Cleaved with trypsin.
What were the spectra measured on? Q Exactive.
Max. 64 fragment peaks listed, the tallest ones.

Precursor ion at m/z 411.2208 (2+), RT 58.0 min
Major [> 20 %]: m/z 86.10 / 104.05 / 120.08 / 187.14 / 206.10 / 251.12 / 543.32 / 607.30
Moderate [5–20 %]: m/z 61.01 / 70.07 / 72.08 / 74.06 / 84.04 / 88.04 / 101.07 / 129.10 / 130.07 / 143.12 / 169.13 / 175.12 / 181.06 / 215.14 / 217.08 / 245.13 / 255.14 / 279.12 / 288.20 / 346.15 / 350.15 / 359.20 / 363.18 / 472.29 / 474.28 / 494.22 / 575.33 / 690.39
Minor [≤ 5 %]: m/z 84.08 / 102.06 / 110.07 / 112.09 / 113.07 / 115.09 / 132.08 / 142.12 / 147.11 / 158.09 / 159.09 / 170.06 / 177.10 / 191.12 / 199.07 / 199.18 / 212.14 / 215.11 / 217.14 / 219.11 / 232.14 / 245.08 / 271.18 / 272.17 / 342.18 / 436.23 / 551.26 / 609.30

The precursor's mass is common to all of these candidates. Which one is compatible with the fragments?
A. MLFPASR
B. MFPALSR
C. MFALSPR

Select C (MFALSPR). Looking at matched b and y ions, we get 3 for A, 5 for B and 8 for C.

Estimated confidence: 0.99
Peak annotations:
- Imm-P, 70.07
- Imm-L/I, 86.10
- Imm-M, 104.05
- Imm-R-NH3, 112.09
- Imm-F, 120.08
- y1-NH3+, 158.09
- y1+, 175.12
- internal-FA-CO, 191.12
- internal-FA, 219.11
- a2+, 251.12
- y2-NH3+, 255.14
- y2+, 272.17
- b2+, 279.12
- y3-NH3+, 342.18
- b3+, 350.15
- y3+, 359.20
- y4+, 472.29
- y5+, 543.32
- y6+, 690.39